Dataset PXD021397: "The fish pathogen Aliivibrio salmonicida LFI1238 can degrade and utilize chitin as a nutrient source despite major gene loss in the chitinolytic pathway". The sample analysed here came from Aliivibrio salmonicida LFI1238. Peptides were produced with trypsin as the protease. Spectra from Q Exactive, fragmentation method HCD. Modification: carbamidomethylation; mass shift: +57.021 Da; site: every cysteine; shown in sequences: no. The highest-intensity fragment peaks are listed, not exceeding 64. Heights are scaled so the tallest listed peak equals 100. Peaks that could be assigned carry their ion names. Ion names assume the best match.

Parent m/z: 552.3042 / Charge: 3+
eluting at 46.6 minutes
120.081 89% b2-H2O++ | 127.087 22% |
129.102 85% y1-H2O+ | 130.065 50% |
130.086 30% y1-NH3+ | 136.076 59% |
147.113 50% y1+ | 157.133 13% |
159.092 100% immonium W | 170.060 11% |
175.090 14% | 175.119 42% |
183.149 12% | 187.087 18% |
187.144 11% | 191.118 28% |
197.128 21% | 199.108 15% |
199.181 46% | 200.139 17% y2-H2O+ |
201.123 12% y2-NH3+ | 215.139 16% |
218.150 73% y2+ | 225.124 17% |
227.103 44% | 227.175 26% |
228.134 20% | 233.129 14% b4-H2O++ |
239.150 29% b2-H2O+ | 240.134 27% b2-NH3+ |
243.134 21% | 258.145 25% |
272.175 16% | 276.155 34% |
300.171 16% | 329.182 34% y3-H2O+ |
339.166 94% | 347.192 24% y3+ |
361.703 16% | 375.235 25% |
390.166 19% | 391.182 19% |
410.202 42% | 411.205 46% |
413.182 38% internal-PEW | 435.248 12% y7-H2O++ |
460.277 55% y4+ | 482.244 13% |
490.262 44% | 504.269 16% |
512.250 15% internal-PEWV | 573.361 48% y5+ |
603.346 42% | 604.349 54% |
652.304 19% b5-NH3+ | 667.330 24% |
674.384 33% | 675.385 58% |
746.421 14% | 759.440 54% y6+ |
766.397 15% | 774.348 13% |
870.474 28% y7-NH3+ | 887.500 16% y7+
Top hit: QKPEWVQWLLEAK
Estimated confidence: 99%
Mods: none
Elemental formula: C79H119N19O20
Theoretical neutral mass: 1653.8879 Da
Precursor mass error: +1.7 ppm
Intensity explained: 42%
Bonds covered: 7 of 12
Protein match: tRNA pseudouridine synthase A (truA, B6EIW6)
Position in protein: 210-222
Measured neutral mass: 1653.891 Da